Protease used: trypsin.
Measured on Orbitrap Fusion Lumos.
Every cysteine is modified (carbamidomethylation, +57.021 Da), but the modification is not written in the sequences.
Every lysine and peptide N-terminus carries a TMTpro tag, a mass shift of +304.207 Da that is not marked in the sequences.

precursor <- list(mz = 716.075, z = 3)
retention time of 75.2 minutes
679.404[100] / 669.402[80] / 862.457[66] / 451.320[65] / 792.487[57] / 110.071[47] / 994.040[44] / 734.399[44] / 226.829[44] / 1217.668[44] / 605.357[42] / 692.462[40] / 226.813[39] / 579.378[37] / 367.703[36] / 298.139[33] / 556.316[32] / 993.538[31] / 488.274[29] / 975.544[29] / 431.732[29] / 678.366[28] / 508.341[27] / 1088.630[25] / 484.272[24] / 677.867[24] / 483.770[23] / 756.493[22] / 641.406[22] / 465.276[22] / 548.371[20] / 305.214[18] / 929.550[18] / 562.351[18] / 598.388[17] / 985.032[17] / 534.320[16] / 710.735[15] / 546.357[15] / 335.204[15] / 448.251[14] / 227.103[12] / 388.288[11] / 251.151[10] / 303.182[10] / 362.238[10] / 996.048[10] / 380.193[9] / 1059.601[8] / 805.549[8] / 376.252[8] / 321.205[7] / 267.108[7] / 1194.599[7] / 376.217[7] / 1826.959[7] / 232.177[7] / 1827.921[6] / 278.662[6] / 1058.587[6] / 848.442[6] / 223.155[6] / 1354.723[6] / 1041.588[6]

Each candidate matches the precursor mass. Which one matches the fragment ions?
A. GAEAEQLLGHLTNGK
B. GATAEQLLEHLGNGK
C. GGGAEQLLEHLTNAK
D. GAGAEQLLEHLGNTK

B
Ion matches (b and y): 4 for A, 17 for B, 3 for C and 3 for D.

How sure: 99%
Ion assignments: y4 679.404 | b6 862.457 | y1 451.320 | y5 792.487 | H immonium 110.071 | b5 734.399 | b9 1217.668 | b4 605.357 | b7 975.544 | b10++ isotope 678.366 | y2 508.341 | b8 1088.630 | int. EQLL 484.272 | b10++ 677.867 | y6++ 465.276 | whole tag 305.214 | y6 929.550 | b3 534.320 | int. HL 251.151 | y3-NH3++ 303.182 | b1 362.238 | int. LEH 380.193 | int. EH 267.108 | y7 1058.587 | int. HL-CO 223.155 | b10 1354.723